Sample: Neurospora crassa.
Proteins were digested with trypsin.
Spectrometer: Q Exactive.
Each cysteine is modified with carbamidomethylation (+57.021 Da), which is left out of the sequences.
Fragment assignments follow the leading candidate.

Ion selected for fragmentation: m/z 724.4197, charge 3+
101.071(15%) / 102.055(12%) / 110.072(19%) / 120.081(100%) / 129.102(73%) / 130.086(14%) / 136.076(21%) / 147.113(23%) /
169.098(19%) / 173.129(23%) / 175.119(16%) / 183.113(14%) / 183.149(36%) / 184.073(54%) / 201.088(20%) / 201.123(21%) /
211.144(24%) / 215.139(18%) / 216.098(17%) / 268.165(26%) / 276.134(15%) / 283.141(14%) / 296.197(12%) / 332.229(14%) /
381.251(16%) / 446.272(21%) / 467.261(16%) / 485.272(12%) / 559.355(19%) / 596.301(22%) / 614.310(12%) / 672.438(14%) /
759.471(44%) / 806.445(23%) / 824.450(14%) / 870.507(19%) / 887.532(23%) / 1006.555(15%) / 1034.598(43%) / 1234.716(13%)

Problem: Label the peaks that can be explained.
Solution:
- y_1, 147.113
- y_3, 332.229
- y_4, 446.272
- y_5, 559.355
- y_6, 672.438
- y_7, 759.471
- y_8, 887.532
- y_9, 1034.598
- y_11, 1234.716
- b_4, 485.272
- b_5, 614.310
- b_7, 824.450
- y_1-H2O, 129.102
- y_1-NH3, 130.086
- y_8-NH3, 870.507
- b_4-H2O, 467.261
- b_5-H2O, 596.301
- b_7-H2O, 806.445
- b_9-H2O, 1006.555
- a_1, 102.055
- a_2, 216.098
- int(LS-CO), 173.129
- int(LS-H2O), 183.113
- int(PI-CO), 183.149
- int(LS), 201.123
- int(PI), 211.144
- int(FQ), 276.134
- imm. Q, 101.071
- imm. F, 120.081

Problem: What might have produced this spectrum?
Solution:
1) ENKLEPILSIFQSLLNGKK, probability 99%

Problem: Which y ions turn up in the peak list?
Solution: y1, y3, y4, y5, y6, y7, y8, y9 and y11.

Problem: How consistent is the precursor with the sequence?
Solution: m/z (calc) = 724.4193; error = +0.5 ppm.